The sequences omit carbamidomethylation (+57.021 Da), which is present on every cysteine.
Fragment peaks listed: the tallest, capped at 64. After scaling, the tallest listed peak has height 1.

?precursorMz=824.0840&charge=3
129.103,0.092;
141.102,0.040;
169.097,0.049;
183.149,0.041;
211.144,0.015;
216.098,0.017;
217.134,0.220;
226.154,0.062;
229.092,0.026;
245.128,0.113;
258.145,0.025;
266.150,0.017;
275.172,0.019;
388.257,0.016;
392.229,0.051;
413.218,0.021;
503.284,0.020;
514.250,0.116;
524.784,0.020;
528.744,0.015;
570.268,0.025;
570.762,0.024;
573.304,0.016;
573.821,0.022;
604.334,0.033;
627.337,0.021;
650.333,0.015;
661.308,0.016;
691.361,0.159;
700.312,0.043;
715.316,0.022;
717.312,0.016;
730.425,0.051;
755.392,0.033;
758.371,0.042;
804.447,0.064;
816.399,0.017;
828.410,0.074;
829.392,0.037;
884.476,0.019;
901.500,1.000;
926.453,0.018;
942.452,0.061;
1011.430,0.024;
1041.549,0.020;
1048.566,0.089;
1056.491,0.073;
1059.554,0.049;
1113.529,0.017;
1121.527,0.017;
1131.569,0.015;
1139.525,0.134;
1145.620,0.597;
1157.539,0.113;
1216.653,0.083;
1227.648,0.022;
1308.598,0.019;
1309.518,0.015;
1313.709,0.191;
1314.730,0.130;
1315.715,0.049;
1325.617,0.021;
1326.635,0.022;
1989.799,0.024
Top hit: KPPS[Phospho]PQINNTPAPFPLSTDIQK
Certainty: good, 95%
Formula: C108H173N28O36P
Mass error: -0.1 ppm
Backbone bonds with an ion: 16 of 21
Protein match: Clustered mitochondria protein homolog (LOC113499022, A0A7E5W4F5)
Position in protein: 98-119
Observed mass: 2469.230 Da
Ion assignments: 129.103 (y1-H2O) | 141.102 (int(PA-CO)) | 169.097 (int(PA)) | 183.149 (int(PL-CO)) | 211.144 (int(PL)) | 216.098 (int(NT)) | 217.134 (int(PF-CO)) | 226.154 (b2) | 229.092 (int(NN)) | 245.128 (int(PF)) | 258.145 (y2-NH3) | 266.150 (int(PAP)) | 275.172 (y2) | 388.257 (y3) | 392.229 (b4-H3PO4) | 413.218 (int(PAPF)) | 503.284 (y4) | 514.250 (int(PLSTD)) | 524.784 (y9 2+) | 528.744 (b9 2+) | 570.268 (b10-H2O 2+) | 570.762 (b10-NH3 2+) | 573.304 (y10 2+) | 604.334 (y5) | 627.337 (int(PLSTDI)) | 691.361 (y6) | 715.316 (b6) | 730.425 (b7-H3PO4) | 804.447 (y7) | 828.410 (b7) | 884.476 (y8-NH3) | 901.500 (y8) | 942.452 (b8) | 1048.566 (y9) | 1056.491 (b9) | 1059.554 (b10-H3PO4) | 1139.525 (b10-H2O) | 1145.620 (y10) | 1157.539 (b10) | 1216.653 (y11) | 1227.648 (b12-H3PO4) | 1308.598 (b12-NH3) | 1313.709 (y12) | 1325.617 (b12)

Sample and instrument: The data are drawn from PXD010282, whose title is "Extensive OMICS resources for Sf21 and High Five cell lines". Species listed for the study: Spodoptera frugiperda and Trichoplusia ni. Digest: trypsin. The software merged each recognised isotope cluster into one peak at charge 1.